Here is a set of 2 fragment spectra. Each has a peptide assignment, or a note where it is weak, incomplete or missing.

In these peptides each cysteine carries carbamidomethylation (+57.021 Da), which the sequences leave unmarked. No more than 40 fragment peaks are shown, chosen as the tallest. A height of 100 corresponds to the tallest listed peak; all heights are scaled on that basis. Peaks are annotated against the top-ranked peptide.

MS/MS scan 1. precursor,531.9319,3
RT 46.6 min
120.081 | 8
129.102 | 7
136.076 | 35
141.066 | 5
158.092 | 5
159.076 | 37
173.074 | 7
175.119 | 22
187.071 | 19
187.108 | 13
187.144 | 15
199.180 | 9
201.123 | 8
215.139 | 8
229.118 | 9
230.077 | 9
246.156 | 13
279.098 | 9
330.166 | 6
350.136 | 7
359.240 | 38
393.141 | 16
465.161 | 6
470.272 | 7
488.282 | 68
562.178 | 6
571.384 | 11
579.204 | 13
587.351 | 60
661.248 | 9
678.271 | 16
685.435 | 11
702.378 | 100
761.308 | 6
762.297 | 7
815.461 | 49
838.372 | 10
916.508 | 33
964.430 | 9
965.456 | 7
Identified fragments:
| m/z | ion |
|---|---|
| 175.12 | y1 +R |
| 246.16 | y2 +A |
| 359.24 | y3 +L |
| 488.28 | y4 +E |
| 587.35 | y5 +V |
| 702.38 | y6 +D |
| 815.46 | y7 +L |
| 916.51 | y8 +T |
| 187.07 | b2 +DA |
| 350.14 | b3 +Y |
| 465.16 | b4 +D |
| 579.20 | b5 +N |
| 678.27 | b6 +V |
| 158.09 | y1-NH3 |
| 470.27 | y4-H2O |
| 562.18 | b5-NH3 |
| 661.25 | b6-NH3 |
| 761.31 | b7-H2O |
| 762.30 | b7-NH3 |
| 159.08 | a2 |
| 187.14 | internal TL-CO |
| 201.12 | internal VT |
| 215.14 | internal TL |
| 229.12 | internal LD |
| 230.08 | internal DN |
| 279.10 | internal YD |
| 330.17 | internal TLD |
| 393.14 | internal YDN |
| 136.08 | immonium Y |
Proposed peptide: DAYDNVTLDVELAR
Match probability: 99%
PTMs: none | Chemical formula: C68H108N18O26 | Calculated mass: 1592.7682 Da | Species: Homo sapiens | Order taken from the database: D1-A2

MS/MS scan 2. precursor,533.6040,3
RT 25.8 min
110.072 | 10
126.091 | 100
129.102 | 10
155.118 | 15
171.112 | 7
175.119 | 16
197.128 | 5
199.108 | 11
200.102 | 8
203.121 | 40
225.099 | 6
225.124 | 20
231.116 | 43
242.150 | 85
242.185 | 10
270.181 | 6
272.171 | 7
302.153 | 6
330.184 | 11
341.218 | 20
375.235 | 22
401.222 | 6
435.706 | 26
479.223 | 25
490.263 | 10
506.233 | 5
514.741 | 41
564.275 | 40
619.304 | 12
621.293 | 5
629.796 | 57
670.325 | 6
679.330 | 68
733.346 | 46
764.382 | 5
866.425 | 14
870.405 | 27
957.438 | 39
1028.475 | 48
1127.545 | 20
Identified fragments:
| m/z | ion |
|---|---|
| 175.12 | y1 +R |
| 375.24 | y3 +TV |
| 490.26 | y4 +D |
| 619.30 | y5 +E |
| 733.35 | y6 +N |
| 870.41 | y7 +H |
| 435.71 | y7^2 |
| 957.44 | y8 +S |
| 479.22 | y8^2 |
| 1028.48 | y9 +A |
| 514.74 | y9^2 |
| 1127.55 | y10 +V |
| 564.28 | y10^2 |
| 629.80 | y11^2 +M |
| 679.33 | y12^2 +V |
| 242.15 | b2 +[Acetyl]-AK |
| 341.22 | b3 +V |
| 171.11 | b3^2 |
| 506.23 | y9-NH3^2 |
| 670.33 | y12-H2O^2 |
| 225.12 | b2-NH3 |
| 203.12 | internal VM-CO |
| 225.10 | internal SH |
| 231.12 | internal VM |
| 302.15 | internal MVA |
| 330.18 | internal VMV |
| 401.22 | internal VMVA |
| 110.07 | immonium H |
Proposed peptide: [Acetyl]-AKVMVASHNEDTVR
Match probability: 75%
Other candidates: AK[Acetyl]VMVASHNEDTVR (20%)
The site of the modification is ambiguous.
Species: Homo sapiens

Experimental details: The sample analysed here came from Homo sapiens. Cleavage enzyme: trypsin. Fragmented by HCD.